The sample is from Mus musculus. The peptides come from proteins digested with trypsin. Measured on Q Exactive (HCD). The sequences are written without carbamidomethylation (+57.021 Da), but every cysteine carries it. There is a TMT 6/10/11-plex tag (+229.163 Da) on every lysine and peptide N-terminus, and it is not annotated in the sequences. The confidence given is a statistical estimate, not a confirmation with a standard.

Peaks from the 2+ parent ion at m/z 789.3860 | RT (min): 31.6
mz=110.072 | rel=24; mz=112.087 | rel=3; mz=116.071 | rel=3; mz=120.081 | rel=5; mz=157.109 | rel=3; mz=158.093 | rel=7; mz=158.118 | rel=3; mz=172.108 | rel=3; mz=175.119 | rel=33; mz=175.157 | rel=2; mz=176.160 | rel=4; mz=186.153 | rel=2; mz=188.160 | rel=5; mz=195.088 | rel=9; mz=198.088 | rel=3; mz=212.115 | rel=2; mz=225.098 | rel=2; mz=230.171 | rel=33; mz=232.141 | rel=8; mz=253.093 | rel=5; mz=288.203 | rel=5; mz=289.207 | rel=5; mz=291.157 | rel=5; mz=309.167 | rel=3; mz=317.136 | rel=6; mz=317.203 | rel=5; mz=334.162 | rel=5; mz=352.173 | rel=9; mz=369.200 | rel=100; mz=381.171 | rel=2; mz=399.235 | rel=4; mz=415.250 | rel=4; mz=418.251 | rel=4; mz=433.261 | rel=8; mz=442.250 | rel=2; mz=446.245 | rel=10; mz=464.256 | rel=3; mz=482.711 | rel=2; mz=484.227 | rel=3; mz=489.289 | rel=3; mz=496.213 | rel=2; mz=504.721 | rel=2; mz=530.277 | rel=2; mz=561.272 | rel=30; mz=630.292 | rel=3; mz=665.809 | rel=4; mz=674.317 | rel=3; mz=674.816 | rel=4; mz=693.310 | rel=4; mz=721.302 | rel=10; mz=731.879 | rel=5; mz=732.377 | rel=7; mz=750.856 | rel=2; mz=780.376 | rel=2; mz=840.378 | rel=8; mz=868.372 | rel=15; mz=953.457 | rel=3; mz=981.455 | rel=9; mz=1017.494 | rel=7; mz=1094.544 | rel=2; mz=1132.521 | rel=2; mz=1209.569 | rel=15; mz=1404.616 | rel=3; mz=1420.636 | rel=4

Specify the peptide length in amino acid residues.
11 amino acid residues.

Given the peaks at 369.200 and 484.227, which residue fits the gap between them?
The step is 115.027; aspartate (D) has residue mass 115.027 and matches it.

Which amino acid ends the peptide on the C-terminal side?
Residue: arginine (R).

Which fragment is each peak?
y1 = 175.119, y2 = 232.141, y3 = 369.200, y4 = 484.227, y8 = 1017.494, y9 = 1132.521, b1 = 317.203, b2 = 446.245, b3 = 561.272, b4 = 721.302, b5 = 868.372, b6 = 981.455, b7 = 1094.544, b8 = 1209.569, y1-H2O = 157.109, y1-NH3 = 158.093, y3-NH3 = 352.173, a1 = 289.207, a2 = 418.251, a4 = 693.310, a5 = 840.378, a6 = 953.457, precursor-H2O++ = 780.376, internal HG = 195.088, internal DH-CO = 225.098, internal DH = 253.093, immonium H = 110.072, immonium R-NH3 = 112.087, immonium F = 120.081, intact tag = 230.171

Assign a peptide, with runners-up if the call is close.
{"SEDCFILDHGR": "99%"}

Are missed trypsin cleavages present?
No missed cleavages.

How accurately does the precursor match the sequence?
The error is +4.3 ppm relative to the theoretical m/z of 789.3826.

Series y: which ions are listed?
y1, y2, y3, y4, y8 and y9.